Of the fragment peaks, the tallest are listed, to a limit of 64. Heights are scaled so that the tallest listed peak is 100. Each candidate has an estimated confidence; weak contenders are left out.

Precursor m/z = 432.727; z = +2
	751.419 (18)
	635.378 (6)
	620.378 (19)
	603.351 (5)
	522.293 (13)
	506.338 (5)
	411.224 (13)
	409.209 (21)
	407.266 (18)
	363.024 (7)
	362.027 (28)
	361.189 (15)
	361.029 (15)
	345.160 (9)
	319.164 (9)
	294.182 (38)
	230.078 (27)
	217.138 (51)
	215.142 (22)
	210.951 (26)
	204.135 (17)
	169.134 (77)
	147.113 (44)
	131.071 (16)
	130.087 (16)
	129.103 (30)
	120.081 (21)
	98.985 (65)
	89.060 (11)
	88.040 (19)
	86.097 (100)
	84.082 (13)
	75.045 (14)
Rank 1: DNLIDFK
Estimated probability: 99%
Mods: none
Calculated monoisotopic mass: 863.4389 Da
Share of listed intensity explained: 43%
Cleavages seen: 5 of 6
Taxon: Plasmodium falciparum
Order not fixed by the main ion series: D1-N2
Marked peaks:
* 84.082 = immonium K-NH3
* 86.097 = immonium L/I
* 88.040 = a1
* 120.081 = immonium F
* 129.103 = y1-H2O
* 130.087 = y1-NH3
* 147.113 = y1
* 230.078 = b2
* 294.182 = y2
* 409.209 = y3
* 522.293 = y4
* 635.378 = y5

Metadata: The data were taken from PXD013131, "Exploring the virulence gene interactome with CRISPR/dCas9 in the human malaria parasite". Source organism: Plasmodium falciparum 3D7. Experimental condition: strain: 3D7. enzyme=trypsin. Acquired on Q Exactive HF-X with HCD.